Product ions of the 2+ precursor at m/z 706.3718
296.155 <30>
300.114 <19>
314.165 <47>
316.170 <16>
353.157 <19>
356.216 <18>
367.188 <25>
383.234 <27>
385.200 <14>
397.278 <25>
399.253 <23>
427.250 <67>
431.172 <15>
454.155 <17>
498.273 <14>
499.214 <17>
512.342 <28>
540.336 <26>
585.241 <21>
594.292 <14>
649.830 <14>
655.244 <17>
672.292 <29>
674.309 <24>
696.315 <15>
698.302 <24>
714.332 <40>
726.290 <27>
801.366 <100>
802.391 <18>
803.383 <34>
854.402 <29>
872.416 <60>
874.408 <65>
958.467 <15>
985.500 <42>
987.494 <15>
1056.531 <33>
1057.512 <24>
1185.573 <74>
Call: ILEALASSEDVHK
Confidence in the match: very high, 99%
Other candidates: -
Modifications: none | Formula: C61H102N16O22 | Monoisotopic mass: 1410.7355 Da | Cleavages seen: 9 of 12 | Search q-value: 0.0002 | Protein: Leucyl-cystinyl aminopeptidase (Lnpep, Q8C129) | Measured neutral mass: 1410.729 Da | Stretches of unproven order: S8-E9, V11-K13
Fragment annotation: 801.37 (y7); 1185.57 (y11); 427.25 (b4); 872.42 (y8); 985.50 (y9); 714.33 (y6); 1056.53 (y10); 854.40 (y8-H2O); 512.34 (a5); 383.23 (y3); 540.34 (b5); 356.22 (b3); 431.17 (internal SEDV); 696.32 (y6-H2O); 649.83 (y12 2+); 498.27 (y4)

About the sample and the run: Species of origin: Mus musculus. Sample conditions: material: sperm from caudal epididymis; time: 8 weeks old; multiplexed genotypes: Tmem232 knockout and wild type. The enzyme used for digestion was trypsin. The data come from timsTOF Pro. The software merged each recognised isotope cluster into one peak at charge 1.